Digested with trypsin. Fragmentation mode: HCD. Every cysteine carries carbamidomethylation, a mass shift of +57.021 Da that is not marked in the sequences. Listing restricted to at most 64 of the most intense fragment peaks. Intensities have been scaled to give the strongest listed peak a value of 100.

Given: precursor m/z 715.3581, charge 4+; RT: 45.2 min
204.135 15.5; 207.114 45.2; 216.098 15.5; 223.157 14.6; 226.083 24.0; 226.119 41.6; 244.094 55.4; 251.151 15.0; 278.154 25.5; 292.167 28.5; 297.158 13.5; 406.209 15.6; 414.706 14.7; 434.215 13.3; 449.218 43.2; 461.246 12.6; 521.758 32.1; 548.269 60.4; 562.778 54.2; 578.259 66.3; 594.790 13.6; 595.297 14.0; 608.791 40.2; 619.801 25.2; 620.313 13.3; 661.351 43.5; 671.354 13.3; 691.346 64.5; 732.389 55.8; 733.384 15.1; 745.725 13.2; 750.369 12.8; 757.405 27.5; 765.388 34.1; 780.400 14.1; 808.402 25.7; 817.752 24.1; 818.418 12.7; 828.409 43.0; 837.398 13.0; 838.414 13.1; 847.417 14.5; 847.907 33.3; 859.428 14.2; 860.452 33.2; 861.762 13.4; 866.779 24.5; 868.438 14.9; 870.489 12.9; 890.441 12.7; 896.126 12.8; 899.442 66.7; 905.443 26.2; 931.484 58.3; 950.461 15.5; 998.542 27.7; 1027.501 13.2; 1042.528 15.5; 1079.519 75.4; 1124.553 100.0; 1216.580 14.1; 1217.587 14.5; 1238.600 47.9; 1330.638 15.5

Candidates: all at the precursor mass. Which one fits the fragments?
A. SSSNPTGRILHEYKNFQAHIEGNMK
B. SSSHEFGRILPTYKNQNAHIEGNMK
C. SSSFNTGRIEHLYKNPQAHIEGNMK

SSSFNTGRIEHLYKNPQAHIEGNMK, listed as C.

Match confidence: 99%
Annotated peaks:
| m/z | ion |
|---|---|
| 216.098 | NT internal |
| 223.157 | HL-28 internal |
| 226.119 | PQ internal |
| 244.094 | b3-18 |
| 251.151 | HL internal |
| 278.154 | y2 |
| 292.167 | YK internal |
| 297.158 | PQA internal |
| 406.209 | YKN internal |
| 414.706 | y7(2+) |
| 434.215 | PQAH internal |
| 449.218 | y4 |
| 562.778 | y10(2+) |
| 578.259 | y5 |
| 608.791 | b11(2+) |
| 619.801 | y11(2+) |
| 691.346 | y6 |
| 745.725 | y19(3+) |
| 765.388 | y13(2+) |
| 828.409 | y7 |
| 837.398 | b8 |
| 859.428 | b15-17(2+) |
| 890.441 | y15(2+) |
| 899.442 | y8 |
| 950.461 | b9 |
| 1027.501 | y9 |
| 1079.519 | b10 |
| 1124.553 | y10 |
| 1216.580 | b11 |
| 1217.587 | b11+i |
| 1238.600 | y11 |